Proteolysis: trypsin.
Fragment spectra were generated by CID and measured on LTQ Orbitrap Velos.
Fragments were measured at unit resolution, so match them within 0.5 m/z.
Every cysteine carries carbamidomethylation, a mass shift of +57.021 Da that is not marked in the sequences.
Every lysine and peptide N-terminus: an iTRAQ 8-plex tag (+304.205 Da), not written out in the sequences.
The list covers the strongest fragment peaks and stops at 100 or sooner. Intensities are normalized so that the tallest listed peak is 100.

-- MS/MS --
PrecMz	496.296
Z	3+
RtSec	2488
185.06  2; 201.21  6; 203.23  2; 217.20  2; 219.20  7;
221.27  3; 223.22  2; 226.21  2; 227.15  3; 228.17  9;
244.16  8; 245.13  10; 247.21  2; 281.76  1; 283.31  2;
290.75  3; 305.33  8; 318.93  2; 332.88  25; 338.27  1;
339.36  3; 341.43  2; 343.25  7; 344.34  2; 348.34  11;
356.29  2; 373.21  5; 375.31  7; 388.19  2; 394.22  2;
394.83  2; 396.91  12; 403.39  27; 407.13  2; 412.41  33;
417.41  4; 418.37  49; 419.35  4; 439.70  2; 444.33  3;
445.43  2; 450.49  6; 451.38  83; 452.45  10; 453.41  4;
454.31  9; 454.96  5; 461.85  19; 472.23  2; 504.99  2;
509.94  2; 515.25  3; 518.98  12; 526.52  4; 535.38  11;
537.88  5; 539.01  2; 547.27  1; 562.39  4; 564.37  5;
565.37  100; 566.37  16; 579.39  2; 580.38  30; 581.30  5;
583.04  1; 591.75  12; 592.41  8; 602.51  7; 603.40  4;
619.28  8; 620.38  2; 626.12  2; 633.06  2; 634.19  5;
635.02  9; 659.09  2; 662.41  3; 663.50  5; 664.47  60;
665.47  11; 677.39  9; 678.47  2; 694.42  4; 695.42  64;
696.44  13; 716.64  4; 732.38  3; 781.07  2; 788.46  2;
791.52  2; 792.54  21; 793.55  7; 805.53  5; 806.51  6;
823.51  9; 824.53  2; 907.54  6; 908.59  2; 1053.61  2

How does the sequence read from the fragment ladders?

The neutral mass is 1485.866 Da for the 3+ precursor at m/z 496.296.

Starting from water plus a proton (19.018), the y series reads from the C-terminus:
y1 451.38: +432.36 = K(+304.21)
y2 580.38: +129.00 = E
y3 695.42: +115.04 = D
y4 823.51: +128.09 = Q
Last y -> MH+ (whole peptide): 663.36 = an unresolved gap

b ions, from the N-terminus, starting at a proton (1.007):
b1 418.37: +417.36 = L/I with the terminal +304.21
b2 565.37: +147.00 = F
b3 664.47: +99.10 = V
b4 792.54: +128.07 = Q
b5 907.54: +115.00 = D
The last b ion falls 561.32 short of MH+ minus water, which corresponds to a mass that would fit E + K(+304.21)

Peptide matched to the spectrum: LFVQDEK, computed mass 1485.865 Da. These steps cannot tell L from I.

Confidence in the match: 99%
Matched peaks:
y1 451.38
y2 580.38
y3 695.42
y3^2 348.34
y4 823.51
y4^2 412.41
y5^2 461.85
y6^2 535.38
b1 418.37
b2 565.37
b3 664.47
b3^2 332.88
b4 792.54
b4^2 396.91
b5 907.54
b5^2 454.31
b6^2 518.98
y2-18 562.39
y3-18 677.39
y4-18^2 403.39
b1 13C 419.35
y1 13C 452.45
b2 13C 566.37
y2 13C 581.30
b3 13C 665.47
y3-18 13C 678.47
y3 13C 696.44
b4 13C 793.55
y4 13C 824.53
b5 13C 908.59